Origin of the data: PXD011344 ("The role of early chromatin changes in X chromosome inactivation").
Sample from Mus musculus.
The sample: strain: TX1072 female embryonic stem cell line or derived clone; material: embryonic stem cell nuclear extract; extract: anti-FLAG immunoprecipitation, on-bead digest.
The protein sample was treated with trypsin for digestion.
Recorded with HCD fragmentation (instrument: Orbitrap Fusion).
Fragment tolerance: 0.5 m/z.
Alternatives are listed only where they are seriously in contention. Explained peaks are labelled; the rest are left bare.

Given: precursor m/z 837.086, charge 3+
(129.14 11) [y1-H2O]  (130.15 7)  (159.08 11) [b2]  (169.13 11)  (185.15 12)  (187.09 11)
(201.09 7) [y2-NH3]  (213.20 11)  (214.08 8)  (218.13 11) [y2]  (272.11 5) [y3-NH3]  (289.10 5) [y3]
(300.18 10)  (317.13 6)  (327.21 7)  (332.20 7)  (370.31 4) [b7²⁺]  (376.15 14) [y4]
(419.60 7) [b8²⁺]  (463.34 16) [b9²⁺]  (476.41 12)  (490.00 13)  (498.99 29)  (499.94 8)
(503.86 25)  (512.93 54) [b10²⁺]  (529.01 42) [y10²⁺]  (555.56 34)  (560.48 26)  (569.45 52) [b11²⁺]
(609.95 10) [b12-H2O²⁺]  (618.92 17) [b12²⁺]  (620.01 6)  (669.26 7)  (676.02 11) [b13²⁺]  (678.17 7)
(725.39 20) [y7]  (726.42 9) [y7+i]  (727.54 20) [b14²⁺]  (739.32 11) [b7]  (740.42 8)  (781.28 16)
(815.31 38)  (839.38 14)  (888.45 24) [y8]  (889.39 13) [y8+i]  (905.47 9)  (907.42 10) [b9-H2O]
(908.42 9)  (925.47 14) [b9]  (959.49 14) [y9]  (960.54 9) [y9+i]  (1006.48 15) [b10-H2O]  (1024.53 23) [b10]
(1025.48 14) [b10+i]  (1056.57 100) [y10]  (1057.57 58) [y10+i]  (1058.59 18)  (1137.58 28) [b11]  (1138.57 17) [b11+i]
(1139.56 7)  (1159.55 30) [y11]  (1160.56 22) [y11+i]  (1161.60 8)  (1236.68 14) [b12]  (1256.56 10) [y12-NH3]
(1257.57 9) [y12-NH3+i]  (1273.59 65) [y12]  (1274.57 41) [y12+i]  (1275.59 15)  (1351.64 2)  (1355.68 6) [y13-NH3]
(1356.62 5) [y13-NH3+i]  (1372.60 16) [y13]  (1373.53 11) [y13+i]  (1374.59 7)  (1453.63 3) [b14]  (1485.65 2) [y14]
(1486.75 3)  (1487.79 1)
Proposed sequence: ASDHKEAVSVLVNCPAYYSVSAAK, confident, 99%
Mods: none; Theoretical neutral mass: 2508.2319 Da; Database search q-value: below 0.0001; Species: Mus musculus; Order not shown by the fragments: A1-S2, D3-A7, Y18-V20, A23-K24